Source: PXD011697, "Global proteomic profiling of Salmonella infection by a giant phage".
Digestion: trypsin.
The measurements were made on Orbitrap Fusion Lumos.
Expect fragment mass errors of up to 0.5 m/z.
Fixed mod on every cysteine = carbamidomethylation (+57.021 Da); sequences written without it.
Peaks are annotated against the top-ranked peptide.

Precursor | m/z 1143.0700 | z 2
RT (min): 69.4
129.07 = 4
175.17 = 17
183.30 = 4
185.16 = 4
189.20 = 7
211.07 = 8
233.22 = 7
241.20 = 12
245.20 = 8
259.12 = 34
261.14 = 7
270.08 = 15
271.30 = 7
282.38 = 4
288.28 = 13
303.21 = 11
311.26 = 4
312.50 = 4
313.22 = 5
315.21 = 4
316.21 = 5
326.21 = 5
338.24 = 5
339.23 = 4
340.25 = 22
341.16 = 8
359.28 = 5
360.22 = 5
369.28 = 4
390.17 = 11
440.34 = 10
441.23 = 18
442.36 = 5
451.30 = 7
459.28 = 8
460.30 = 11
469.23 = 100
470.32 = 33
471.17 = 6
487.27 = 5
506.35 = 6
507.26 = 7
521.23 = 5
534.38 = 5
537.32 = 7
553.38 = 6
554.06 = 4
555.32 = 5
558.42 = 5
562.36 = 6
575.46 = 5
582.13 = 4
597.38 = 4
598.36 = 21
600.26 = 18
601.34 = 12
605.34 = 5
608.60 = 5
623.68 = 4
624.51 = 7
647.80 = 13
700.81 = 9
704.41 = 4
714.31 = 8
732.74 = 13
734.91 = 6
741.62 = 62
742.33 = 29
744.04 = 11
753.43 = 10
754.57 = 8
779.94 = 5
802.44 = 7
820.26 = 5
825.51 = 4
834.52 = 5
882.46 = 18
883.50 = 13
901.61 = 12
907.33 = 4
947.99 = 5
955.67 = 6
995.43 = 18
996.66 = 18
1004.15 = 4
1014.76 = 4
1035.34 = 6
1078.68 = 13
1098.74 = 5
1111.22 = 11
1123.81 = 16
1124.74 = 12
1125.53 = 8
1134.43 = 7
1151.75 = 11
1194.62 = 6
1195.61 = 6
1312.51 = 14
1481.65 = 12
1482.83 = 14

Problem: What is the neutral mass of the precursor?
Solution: 2284.125 Da; that is (m/z − 1.00728) times 2.

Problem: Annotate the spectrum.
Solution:
mz,ion
175.17,y(1)
460.30,y(4)
575.46,y(5)
802.44,y(8)
901.61,y(9)
1151.75,y(11)
744.04,y(14)^2
825.51,y(15)^2
261.14,b(2)
390.17,b(3)
537.32,b(4)
742.33,b(12)^2
313.22,y(3)-H2O
714.31,y(7)-NH3
233.22,a(2)

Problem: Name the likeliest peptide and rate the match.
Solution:
1) M[Oxidation]IEFVYPHTHLVAGVDEVGR - near certain, 99%

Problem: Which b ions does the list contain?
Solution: b2, b3, b4 and b12.

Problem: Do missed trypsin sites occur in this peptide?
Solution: None were missed.

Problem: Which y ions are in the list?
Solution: y1, y4, y5, y8, y9, y11, y14 and y15.

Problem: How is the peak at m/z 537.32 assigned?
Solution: The peak at m/z 537.32 is the ion b(4), which here means the first 4 residues (MIEF), charge 1+.